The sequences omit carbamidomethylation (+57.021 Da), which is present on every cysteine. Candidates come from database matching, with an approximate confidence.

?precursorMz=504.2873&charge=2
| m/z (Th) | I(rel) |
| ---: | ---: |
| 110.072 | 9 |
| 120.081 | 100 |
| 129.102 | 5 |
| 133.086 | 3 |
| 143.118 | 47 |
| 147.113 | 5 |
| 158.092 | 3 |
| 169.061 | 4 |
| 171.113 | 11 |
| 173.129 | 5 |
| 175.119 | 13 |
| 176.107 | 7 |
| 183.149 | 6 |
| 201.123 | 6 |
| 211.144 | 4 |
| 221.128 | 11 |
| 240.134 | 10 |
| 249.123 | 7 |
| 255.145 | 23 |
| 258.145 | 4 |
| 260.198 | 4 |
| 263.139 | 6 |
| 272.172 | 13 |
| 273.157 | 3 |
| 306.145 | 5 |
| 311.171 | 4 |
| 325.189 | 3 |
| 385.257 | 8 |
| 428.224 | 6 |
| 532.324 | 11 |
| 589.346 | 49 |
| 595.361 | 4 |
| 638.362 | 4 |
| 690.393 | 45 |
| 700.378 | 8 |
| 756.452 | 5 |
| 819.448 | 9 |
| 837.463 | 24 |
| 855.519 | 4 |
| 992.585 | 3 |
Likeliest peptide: GLFTGFLPR
Match probability: 99%
Mods: none
Elemental formula: C49H74N12O11
Error: +0.0 ppm
Intensity explained: 78%
Cleavages seen: 7 of 8
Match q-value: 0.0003
Order taken from the database: G1-L2
Identified fragments: 120.081 -> immonium F, 143.118 -> a2, 158.092 -> y1-NH3, 171.113 -> b2, 175.119 -> y1, 183.149 -> int(LP-CO), 211.144 -> int(LP), 221.128 -> int(FT-CO), 249.123 -> int(FT), 255.145 -> y2-NH3, 272.172 -> y2, 306.145 -> int(FTG), 385.257 -> y3, 532.324 -> y4, 589.346 -> y5, 690.393 -> y6, 819.448 -> y7-H2O, 837.463 -> y7

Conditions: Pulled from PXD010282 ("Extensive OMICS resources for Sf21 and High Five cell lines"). Organisms in this study: Spodoptera frugiperda and Trichoplusia ni. Sample conditions: strain: Sf21; material: cells; extract: tryptic peptides, high pH reversed-phase prefractionated; method: MaxQuant Andromeda peak list, HCD FTMS. The proteins had been digested by trypsin. The software merged each recognised isotope cluster into one peak at charge 1.